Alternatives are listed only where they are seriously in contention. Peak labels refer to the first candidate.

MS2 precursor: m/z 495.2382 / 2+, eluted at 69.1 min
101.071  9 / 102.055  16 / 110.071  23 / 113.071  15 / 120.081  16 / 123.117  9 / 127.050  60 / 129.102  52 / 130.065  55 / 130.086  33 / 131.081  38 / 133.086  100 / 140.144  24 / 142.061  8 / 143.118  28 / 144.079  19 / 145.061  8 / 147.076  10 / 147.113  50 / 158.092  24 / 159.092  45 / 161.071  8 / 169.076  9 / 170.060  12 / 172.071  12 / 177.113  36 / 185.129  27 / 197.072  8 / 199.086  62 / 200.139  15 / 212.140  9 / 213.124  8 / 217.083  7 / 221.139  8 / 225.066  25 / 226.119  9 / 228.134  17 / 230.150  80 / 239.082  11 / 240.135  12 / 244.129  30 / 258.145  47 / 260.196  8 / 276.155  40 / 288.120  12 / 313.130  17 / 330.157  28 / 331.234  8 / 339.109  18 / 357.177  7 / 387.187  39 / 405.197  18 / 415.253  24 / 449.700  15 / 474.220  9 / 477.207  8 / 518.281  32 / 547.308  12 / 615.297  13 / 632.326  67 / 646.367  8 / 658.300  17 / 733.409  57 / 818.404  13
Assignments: 147.113 y1 +K; 276.155 y2 +E; 405.197 y3 +E; 518.281 y4 +I; 632.326 y5 +N; 818.404 y6 +W; 172.071 b1 +(+57.02)-N; 129.102 y1-H2O; 130.086 y1-NH3; 258.145 y2-H2O; 387.187 y3-H2O; 615.297 y5-NH3; 144.079 a1; 330.157 a2; 357.177 int(NIE); 102.055 immonium E; 159.092 immonium W
Hits: {"(+57.02)-NWNIEEK": 0.90}
Mods: carbamidomethylation on the N-terminus
Error: +0.4 ppm
Share of listed intensity explained: 34%
Bonds covered: 6 of 6
Taxon: Homo sapiens
Measured neutral mass: 988.462 Da

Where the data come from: The analysed material came from Homo sapiens. The sample: material: skin stratum corneum (tape strip); clinical group: normal skin. Cleaved with trypsin. Data were collected with HCD fragmentation on Q Exactive.